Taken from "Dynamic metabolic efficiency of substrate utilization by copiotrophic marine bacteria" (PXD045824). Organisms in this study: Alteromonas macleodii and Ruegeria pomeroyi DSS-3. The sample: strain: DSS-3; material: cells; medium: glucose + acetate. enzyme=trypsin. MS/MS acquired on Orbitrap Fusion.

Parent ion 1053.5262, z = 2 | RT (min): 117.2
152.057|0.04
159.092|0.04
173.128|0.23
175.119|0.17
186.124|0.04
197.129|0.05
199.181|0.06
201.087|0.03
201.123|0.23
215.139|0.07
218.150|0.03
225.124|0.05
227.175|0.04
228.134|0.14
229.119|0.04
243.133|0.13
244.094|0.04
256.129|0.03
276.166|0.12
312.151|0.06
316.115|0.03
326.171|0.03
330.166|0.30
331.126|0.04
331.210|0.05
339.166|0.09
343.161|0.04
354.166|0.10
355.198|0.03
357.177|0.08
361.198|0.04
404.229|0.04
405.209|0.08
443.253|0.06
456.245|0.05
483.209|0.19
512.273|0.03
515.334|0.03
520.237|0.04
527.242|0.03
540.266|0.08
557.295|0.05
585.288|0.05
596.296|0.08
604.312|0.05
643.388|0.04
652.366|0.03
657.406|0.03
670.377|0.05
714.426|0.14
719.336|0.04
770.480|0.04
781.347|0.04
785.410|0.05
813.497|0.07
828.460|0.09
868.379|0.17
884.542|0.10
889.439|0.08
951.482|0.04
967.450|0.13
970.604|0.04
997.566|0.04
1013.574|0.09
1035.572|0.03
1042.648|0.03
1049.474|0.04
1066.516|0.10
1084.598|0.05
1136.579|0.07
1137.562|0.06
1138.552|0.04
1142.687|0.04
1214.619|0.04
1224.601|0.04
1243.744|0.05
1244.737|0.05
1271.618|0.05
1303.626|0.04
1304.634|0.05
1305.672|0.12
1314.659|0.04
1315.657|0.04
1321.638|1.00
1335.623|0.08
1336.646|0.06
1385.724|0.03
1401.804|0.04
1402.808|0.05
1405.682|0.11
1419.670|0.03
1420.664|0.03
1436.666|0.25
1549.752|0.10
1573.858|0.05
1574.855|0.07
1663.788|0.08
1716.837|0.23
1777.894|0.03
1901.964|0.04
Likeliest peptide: TVELNLDPSAVVSNFDETR
Confidence: probable
Modified residues: none
Formula: C90H144N24O34
Monoisotopic mass: 2105.0277 Da
Intensity explained: 55%
Bond coverage: 15 of 18
Protein: NAD-dependent protein deacylase (cobB, Q5LUS5)
Protein positions: 194-212
Protein's organism: Ruegeria pomeroyi
Measured neutral mass: 2105.038 Da
What each peak is: 173.128 a2, 175.119 y1, 201.123 b2, 215.139 internal EL-CO, 225.124 internal EL-H2O, 228.134 internal LN, 229.119 internal VE, 243.133 internal EL, 256.129 internal PSA, 276.166 y2, 326.171 internal LDP, 330.166 b3, 339.166 internal ELN-H2O, 343.161 internal NLD, 355.198 internal PSAV, 357.177 internal ELN, 405.209 y3, 443.253 b4, 456.245 internal VELN, 520.237 y4, 540.266 b5-NH3, 557.295 b5, 652.366 b6-H2O, 670.377 b6, 781.347 y6, 785.410 b7, 868.379 y7, 951.482 b9-H2O, 967.450 y8, 1066.516 y9, 1137.562 y10, 1303.626 y12-H2O, 1304.634 y12-H2O 13C, 1321.638 y12, 1436.666 y13, 1549.752 y14, 1663.788 y15
Likely interfering peptide: TNDEAGDGTTTATVLAQAIVR (2+, m/z 1052.53): 331.126 b3, 657.406 y6, 970.604 y9, 1142.687 y11, 1243.744 y12, 1401.804 y14, 1573.858 y16